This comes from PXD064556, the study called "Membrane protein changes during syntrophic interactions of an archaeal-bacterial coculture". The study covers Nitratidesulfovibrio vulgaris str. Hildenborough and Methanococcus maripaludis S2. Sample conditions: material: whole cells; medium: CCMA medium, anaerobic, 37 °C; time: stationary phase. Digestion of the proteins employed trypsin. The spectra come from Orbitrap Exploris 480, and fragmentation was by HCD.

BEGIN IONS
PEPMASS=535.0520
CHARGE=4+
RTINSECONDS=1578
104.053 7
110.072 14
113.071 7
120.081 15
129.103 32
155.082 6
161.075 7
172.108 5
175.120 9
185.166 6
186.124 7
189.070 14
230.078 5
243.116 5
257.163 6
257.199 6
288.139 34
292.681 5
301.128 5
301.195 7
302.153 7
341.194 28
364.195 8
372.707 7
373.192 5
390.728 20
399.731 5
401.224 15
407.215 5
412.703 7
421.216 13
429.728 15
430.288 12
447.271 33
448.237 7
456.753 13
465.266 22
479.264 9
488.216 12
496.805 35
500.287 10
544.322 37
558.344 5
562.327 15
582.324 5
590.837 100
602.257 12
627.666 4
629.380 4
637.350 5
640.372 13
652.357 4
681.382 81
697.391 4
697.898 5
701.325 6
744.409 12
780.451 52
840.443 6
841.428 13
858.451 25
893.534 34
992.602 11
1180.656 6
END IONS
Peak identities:
- 175.120: y1 +R
- 544.322: y5
- 681.382: y6 +H
- 341.194: y6^2+
- 780.451: y7 +V
- 390.728: y7^2+
- 893.534: y8 +L
- 447.271: y8^2+
- 992.602: y9 +V
- 496.805: y9^2+
- 562.327: y10^2+ +M
- 1180.656: y11 +G
- 590.837: y11^2+
- 640.372: y12^2+ +V
- 697.391: y13^2+ +N
- 465.266: y13^3+
- 627.666: y18^3+
- 257.199: b2 +KK
- 129.103: b2^2+
- 558.344: b5 +PGF
- 629.380: b6 +A
- 744.409: b7 +D
- 372.707: b7^2+
- 858.451: b8 +N
- 429.728: b8^2+
- 479.264: b9^2+ +V
- 257.163: y2-17
- 582.324: y11-17^2+
- 364.195: b7-17^2+
- 840.443: b8-18
- 841.428: b8-17
- 421.216: b8-17^2+
- 155.082: internal-PG
- 161.075: internal-GM-28
- 189.070: internal-GM
- 230.078: internal-DN
- 288.139: internal-VGM
- 302.153: internal-PGF
- 401.224: internal-GMVL
- 488.216: internal-PGFAD
- 602.257: internal-PGFADN
- 104.053: Imm-M
- 110.072: Imm-H
- 120.081: Imm-F
- 697.898: y13^2+ 13C
Top candidate: KKPGFADNVGMVLVHNGVVR
Estimated confidence: high
Modified residues: none
Elemental formula: C95H157N29O25S
Calculated mass: 2136.1626 Da
Matched intensity: 87%
Backbone bonds with an ion: 13 of 19
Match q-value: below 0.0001
Source protein: Molybdopterin synthase catalytic subunit (DVU_2212, Q729Y5)
Residues: 12-31
Measured neutral mass: 2136.179 Da
Residues whose order the peaks leave open: P3-F5, N16-V19